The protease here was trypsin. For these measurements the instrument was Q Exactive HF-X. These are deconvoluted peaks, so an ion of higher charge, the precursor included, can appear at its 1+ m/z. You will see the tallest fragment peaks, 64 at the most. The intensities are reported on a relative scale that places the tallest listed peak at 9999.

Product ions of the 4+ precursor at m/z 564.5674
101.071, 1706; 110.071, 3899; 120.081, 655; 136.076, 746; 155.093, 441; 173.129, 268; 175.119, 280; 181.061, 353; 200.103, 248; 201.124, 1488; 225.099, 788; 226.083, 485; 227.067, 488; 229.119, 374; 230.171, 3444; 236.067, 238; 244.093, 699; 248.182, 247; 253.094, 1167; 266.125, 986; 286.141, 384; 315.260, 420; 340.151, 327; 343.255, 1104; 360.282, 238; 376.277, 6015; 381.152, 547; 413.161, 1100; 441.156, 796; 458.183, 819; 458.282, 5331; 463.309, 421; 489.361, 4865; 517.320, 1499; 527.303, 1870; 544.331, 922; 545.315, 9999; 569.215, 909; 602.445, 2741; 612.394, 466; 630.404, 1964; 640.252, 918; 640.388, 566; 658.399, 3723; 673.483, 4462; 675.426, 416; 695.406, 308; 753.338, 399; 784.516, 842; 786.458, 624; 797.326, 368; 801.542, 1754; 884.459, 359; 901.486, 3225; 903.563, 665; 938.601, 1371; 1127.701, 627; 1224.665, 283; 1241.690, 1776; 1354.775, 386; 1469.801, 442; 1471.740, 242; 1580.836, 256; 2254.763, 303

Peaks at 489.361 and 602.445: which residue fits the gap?
The residue mass of leucine or isoleucine (L/I) is 113.084, which matches the gap of 113.084.

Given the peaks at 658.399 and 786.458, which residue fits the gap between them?
The step is 128.059; glutamine (Q) has residue mass 128.059 and matches it.

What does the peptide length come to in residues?
16 residues long.

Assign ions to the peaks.
376.277: y1 +K[+229.1629], 489.361: y2 +L, 602.445: y3 +L, 673.483: y4 +A, 801.542: y5 +Q, 938.601: y6 +H, 1241.690: y9 +GMD, 1354.775: y10 +I, 1469.801: y11 +D, 343.255: b1 +[+229.1629]-L, 458.282: b2 +D, 545.315: b3 +S, 658.399: b4 +L, 786.458: b5 +Q, 901.486: b6 +D, 784.516: y5-NH3, 1224.665: y9-NH3, 1580.836: y12-NH3, 527.303: b3-H2O, 640.388: b4-H2O, 884.459: b6-NH3, 315.260: a1, 517.320: a3, 630.404: a4, 173.129: int. SL-CO, 200.103: int. QA, 201.124: int. SL, 225.099: int. DH-CO, 229.119: int. DI, 244.093: int. QD, 253.094: int. DH, 266.125: int. HQ, 286.141: int. DIG, 381.152: int. DHQ, 441.156: int. GMDH, 101.071: Imm-Q, 110.071: Imm-H, 230.171: intact tag

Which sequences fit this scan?
[+229.1629]-LDSLQDIGMDHQALLK[+229.1629] - 0.99

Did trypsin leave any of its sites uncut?
No, none.